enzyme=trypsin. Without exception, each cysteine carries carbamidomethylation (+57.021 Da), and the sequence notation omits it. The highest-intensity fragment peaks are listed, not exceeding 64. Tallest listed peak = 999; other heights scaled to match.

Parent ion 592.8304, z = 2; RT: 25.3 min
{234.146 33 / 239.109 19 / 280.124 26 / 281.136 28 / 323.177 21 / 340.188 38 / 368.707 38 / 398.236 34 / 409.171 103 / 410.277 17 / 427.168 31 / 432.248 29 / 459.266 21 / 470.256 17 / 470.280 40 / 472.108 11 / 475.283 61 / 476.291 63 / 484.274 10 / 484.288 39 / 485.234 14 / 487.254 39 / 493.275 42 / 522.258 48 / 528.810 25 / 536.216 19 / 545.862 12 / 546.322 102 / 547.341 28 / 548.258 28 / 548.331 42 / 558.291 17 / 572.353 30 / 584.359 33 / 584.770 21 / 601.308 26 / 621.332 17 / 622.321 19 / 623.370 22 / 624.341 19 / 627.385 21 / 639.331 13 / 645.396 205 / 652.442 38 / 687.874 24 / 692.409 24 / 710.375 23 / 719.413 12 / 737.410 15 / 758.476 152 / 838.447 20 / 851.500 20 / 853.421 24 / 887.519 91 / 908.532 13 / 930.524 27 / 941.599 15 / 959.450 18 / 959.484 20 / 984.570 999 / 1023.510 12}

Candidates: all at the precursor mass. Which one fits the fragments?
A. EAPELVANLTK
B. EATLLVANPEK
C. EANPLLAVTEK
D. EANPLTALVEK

Answer: A (EAPELVANLTK). The matched b and y ions number 8 for A, 3 for B, 1 for C and 1 for D.

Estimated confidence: 0.99
Marked peaks: 280.124 b3-H2O, 340.188 internal PEL, 398.236 internal LVAN, 409.171 b4-H2O, 475.283 y4, 484.274 y9-NH3^2, 522.258 b5-H2O, 546.322 y5, 621.332 b6-H2O, 627.385 y6-H2O, 639.331 b6, 645.396 y6, 710.375 b7, 758.476 y7, 887.519 y8, 984.570 y9